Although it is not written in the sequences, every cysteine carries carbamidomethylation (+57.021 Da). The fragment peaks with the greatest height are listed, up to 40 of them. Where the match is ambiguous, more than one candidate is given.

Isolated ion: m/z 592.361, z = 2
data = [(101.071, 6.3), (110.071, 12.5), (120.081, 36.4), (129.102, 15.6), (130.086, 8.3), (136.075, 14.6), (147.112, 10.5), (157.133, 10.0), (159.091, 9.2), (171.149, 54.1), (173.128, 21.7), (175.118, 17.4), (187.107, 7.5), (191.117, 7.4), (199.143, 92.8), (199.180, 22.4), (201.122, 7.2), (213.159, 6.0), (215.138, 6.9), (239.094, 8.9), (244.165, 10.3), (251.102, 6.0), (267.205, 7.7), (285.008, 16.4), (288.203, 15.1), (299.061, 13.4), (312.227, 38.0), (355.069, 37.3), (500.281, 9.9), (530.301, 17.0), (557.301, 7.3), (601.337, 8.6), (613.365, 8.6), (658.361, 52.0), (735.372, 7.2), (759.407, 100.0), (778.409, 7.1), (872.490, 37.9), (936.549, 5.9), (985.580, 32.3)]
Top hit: VVLITGAGAGLGR
Conf.: 99%
Modifications: none
Elemental formula: C52H94N16O15
Backbone bonds with an ion: 7 of 12
Protein match: Bifunctional hydroxyacyl-CoA dehydrogenase/enoyl-CoA hydratase (DASC09_022300, A0AAV5QK79)
Position in protein: 313-325
Ions assigned: [(175.118, "y1"), (530.301, "y6"), (601.337, "y7"), (658.361, "y8"), (759.407, "y9"), (872.490, "y10"), (985.580, "y11"), (199.143, "b2"), (312.227, "b3"), (171.149, "a2"), (213.159, "int. VL"), (215.138, "int. IT")]

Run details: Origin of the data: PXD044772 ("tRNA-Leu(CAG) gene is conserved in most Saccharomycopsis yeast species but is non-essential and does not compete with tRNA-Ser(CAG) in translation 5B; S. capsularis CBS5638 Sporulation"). The sample material stems from Saccharomycopsis capsularis. Enzymatic digestion was performed using trypsin. Source instrument: Q Exactive. These are deconvoluted peaks, so an ion of higher charge, the precursor included, can appear at its 1+ m/z.